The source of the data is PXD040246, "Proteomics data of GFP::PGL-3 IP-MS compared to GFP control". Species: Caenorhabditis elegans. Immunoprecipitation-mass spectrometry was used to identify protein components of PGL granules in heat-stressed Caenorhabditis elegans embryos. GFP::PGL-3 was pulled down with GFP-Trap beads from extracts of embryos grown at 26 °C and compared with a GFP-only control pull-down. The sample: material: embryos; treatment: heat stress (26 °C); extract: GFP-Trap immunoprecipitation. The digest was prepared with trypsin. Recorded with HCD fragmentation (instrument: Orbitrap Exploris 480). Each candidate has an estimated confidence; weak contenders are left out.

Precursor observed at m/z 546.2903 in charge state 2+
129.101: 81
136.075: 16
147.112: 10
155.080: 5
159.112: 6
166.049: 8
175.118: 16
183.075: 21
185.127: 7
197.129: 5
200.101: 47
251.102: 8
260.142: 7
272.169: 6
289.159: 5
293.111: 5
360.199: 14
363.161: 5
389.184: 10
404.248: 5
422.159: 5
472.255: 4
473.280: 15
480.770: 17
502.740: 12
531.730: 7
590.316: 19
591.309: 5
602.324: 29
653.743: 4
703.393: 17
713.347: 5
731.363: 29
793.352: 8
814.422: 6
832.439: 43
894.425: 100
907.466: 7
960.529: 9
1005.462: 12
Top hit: MKELGESGLK
Confidence in the match: confident, 99%
Modified residues: none; Monoisotopic mass: 1090.5692 Da; Backbone bonds with an ion: 6 of 9
Assigned peaks: 129.101 [y_1-H2O] | 147.112 [y_1] | 260.142 [b_2] | 389.184 [b_3] | 404.248 [y_4] | 472.255 [y_9-NH3 2+] | 480.770 [y_9 2+] | 590.316 [y_6] | 703.393 [y_7] | 814.422 [y_8-H2O] | 832.439 [y_8] | 960.529 [y_9]